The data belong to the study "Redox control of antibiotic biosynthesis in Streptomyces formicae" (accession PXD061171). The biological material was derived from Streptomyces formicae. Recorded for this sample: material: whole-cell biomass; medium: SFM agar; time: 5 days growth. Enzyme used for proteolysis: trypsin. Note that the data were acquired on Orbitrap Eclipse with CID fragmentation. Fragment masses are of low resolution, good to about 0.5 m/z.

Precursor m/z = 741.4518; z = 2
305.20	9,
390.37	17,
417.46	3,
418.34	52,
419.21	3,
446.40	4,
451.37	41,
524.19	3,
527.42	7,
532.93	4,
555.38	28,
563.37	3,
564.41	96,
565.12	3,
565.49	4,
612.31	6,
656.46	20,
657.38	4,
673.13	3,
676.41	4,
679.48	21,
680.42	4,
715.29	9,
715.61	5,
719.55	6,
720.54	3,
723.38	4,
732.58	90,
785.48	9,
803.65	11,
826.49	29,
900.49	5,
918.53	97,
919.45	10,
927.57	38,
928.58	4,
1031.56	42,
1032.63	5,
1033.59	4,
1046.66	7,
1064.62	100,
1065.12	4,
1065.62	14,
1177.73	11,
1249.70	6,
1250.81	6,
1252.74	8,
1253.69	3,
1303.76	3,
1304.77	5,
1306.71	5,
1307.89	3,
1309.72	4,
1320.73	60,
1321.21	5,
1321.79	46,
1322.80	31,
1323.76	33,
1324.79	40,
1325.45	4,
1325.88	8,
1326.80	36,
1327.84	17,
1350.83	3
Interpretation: [TMTpro]-IHTFDIK[TMTpro] - 99%
Molecular formula: C57[13C]14H114N12[15N]4O17
Calculated monoisotopic mass: 1480.8899 Da
Mass error: -0.6 ppm
Share of listed intensity explained: 64%
Source protein: Htaa domain-containing protein (KY5_2268c, A0A291Q6Z4)
Position in protein: 115-121
Neutral mass: 1480.889 Da
Fragment ions: a1 at 390.37, b1 at 418.34, b1 isotope at 419.21, y1 at 451.37, a2 at 527.42, y6 2+ at 532.93, b2 at 555.38, y2 at 564.41, b3 at 656.46, b3 isotope at 657.38, y3 at 679.48, y3 isotope at 680.42, precursor-H2O 2+ at 732.58, b4-H2O at 785.48, b4 at 803.65, y4 at 826.49, b5-H2O at 900.49, b5 at 918.53, b5 isotope at 919.45, y5 at 927.57, y5 isotope at 928.58, b6 at 1031.56, b6 isotope at 1032.63, y6-H2O at 1046.66, y6 at 1064.62